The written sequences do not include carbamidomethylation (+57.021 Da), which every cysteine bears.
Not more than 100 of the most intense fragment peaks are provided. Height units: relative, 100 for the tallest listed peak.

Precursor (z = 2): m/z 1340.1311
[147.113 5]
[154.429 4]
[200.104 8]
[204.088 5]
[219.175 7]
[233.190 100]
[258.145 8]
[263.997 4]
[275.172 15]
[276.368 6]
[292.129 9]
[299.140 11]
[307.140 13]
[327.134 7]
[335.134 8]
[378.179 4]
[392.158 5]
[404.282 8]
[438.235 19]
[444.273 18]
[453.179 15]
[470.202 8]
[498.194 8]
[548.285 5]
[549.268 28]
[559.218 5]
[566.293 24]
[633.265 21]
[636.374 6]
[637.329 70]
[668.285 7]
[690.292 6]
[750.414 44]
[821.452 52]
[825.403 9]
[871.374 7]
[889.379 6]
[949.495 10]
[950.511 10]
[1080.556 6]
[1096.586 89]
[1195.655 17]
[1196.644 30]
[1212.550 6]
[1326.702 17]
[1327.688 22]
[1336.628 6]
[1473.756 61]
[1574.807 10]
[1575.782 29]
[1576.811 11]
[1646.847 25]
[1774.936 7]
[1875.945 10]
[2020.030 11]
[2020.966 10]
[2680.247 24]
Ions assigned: 147.113 y1; 275.172 y2; 438.235 y3; 566.293 y4; 637.329 y5; 750.414 y6; 821.452 y7; 949.495 y8; 1096.586 y9; 1195.655 y10; 1326.702 y11; 1473.756 y12; 1574.807 y13; 327.134 b2; 498.194 b5; 258.145 y2-NH3; 548.285 y4-H2O; 549.268 y4-NH3; 299.140 a2; 470.202 a5; 200.104 QA internal; 292.129 QY internal; 335.134 YGGG internal
Peptide matches:
  YYGGGYGSTQATFMVFQALAQYQK | near certain
Modifications: none | Elemental formula: C124H175N29O36S | Monoisotopic mass: 2678.2475 Da | Error: +0.0 ppm | Matched intensity: 54% | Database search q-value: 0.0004 | Residues the ladder does not order: Y6-A11

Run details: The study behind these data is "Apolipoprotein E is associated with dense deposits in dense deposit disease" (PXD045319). Derived from Homo sapiens. Sample details: material: laser-microdissected glomeruli (FFPE kidney biopsy); clinical group: C3 glomerulonephritis. For digestion, trypsin was used.